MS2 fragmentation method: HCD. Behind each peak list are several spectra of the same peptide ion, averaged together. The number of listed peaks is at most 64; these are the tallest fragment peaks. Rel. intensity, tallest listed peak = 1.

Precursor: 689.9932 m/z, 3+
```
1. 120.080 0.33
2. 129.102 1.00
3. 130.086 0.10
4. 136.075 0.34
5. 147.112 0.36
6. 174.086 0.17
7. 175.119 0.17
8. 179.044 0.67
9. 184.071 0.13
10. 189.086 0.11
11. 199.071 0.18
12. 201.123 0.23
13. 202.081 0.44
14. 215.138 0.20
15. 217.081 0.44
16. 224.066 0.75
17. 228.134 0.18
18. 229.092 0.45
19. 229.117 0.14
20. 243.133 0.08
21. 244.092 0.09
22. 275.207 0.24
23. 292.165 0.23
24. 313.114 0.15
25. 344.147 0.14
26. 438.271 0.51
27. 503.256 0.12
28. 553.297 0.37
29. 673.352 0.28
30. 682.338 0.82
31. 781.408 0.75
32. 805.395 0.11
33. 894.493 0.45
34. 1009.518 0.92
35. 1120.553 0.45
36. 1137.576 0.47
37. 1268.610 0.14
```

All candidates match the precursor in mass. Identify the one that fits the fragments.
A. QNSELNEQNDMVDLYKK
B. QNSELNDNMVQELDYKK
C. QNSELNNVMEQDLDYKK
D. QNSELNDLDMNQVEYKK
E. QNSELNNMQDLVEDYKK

The answer is QNSELNNMQDLVEDYKK, option E.

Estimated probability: 99%
Ion assignments: 147.112: y1, 275.207: y2, 438.271: y3, 553.297: y4, 682.338: y5, 781.408: y6, 894.493: y7, 1009.518: y8, 1137.576: y9, 1268.610: y10, 805.395: y13++, 129.102: y1-H2O, 130.086: y1-NH3, 1120.553: y9-NH3, 313.114: b3-NH3, 174.086: int. NS-CO, 184.071: int. NS-H2O, 189.086: int. SE-CO, 199.071: int. SE-H2O, 201.123: int. DL-CO, 202.081: int. NS, 215.138: int. EL-CO, 217.081: int. SE, 228.134: int. LN, 229.092: int. NN, 229.117: int. DL, 243.133: int. EL, 244.092: int. QD, 292.165: int. YK, 344.147: int. VED, 136.075: imm(Y)